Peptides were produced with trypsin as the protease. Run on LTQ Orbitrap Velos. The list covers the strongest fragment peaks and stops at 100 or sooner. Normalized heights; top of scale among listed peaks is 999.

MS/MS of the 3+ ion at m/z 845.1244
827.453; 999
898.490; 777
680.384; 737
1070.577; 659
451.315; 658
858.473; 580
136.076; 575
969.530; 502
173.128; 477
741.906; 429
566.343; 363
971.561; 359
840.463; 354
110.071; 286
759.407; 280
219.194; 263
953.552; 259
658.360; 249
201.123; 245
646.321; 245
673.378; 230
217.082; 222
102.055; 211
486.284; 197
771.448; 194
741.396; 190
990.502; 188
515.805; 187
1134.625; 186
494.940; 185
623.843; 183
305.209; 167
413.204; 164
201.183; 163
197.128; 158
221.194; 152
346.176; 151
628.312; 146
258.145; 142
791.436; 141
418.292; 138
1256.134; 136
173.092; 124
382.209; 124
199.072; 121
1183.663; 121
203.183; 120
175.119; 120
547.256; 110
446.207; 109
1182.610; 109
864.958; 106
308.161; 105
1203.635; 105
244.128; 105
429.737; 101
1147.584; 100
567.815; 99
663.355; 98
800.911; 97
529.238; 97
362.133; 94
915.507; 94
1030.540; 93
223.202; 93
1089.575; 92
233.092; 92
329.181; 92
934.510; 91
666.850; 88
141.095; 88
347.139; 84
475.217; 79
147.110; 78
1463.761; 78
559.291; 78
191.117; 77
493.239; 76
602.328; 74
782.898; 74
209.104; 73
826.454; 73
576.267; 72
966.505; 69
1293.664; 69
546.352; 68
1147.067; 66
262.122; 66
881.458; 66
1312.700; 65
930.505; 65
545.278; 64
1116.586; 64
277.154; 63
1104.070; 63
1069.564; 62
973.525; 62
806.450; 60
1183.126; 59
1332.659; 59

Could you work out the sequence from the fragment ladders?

Charge 3+ and m/z 845.1244 put the neutral mass of the precursor at 2532.351 Da.

y ladder (C-terminus first), start = water + proton (19.018):
y1 451.315: +432.297 = K(+304.21)
y2 566.343: +115.028 = D
y3 680.384: +114.041 = N
y4 827.453: +147.069 = F
y5 898.490: +71.037 = A
y6 969.530: +71.040 = A
y7 1070.577: +101.047 = T
y8 1183.663: +113.086 = L/I
y9 1312.700: +129.037 = E
From the last y ion to the intact peptide (MH+): 1220.66 = unidentified residues

b ions in order from the N-terminus, measured from a proton (1.007):
b2 201.123: +200.116 = perhaps L/I + S, or T + V (order unknown)
b3 258.145: +57.022 = G
b4 329.181: +71.036 = A
b6 547.256: +218.075 = perhaps A + M(+15.99), or M + S (order unknown)
b7 646.321: +99.065 = V
b8 759.407: +113.086 = L/I
b9 858.473: +99.066 = V
b10 971.561: +113.088 = L/I
b11 1134.625: +163.064 = Y

Given the precursor mass, the b ion at 1134.625 and the y ion at 1312.700 break bonds that are 87.04 apart: S

These singly charged ions give only part of the sequence: (200.116 Da)GA(218.075 Da)VLVLYSELTAAFNDK[iTRAQ8plex]. L stands for leucine or isoleucine, which have the same mass.

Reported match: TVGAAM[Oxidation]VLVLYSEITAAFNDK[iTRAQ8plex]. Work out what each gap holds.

TV accounts for the 200.116 gap (calc. 200.116).
AM[Oxidation] accounts for the 218.075 gap (calc. 218.073).
Calculated mass 2532.345 Da; observed 2532.351 Da.

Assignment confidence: almost certain, 99%
Peak labels: immonium E = 102.055 | immonium Y = 136.076 | int. TA = 173.092 | a2 = 173.128 | int. SE-H2O = 199.072 | b2 = 201.123 | int. SE = 217.082 | int. TAA = 244.128 | b3 = 258.145 | int. LY = 277.154 | tag ion = 305.209 | b4 = 329.181 | int. GAAM[Oxidation] = 347.139 | b5-H2O = 382.209 | y1 = 451.315 | b6-H2O = 529.238 | b6 = 547.256 | y2 = 566.343 | b7-H2O = 628.312 | b7 = 646.321 | y3-NH3 = 663.355 | y3 = 680.384 | b8-H2O = 741.396 | b8 = 759.407 | y4 = 827.453 | b9-H2O = 840.463 | b9 = 858.473 | y5-NH3 = 881.458 | y5 = 898.490 | b10-H2O = 953.552 | y6 = 969.530 | b10 = 971.561 | y7 = 1070.577 | b11 = 1134.625 | y8 = 1183.663 | b12-H2O = 1203.635 | y9 = 1312.700 | b14 = 1463.761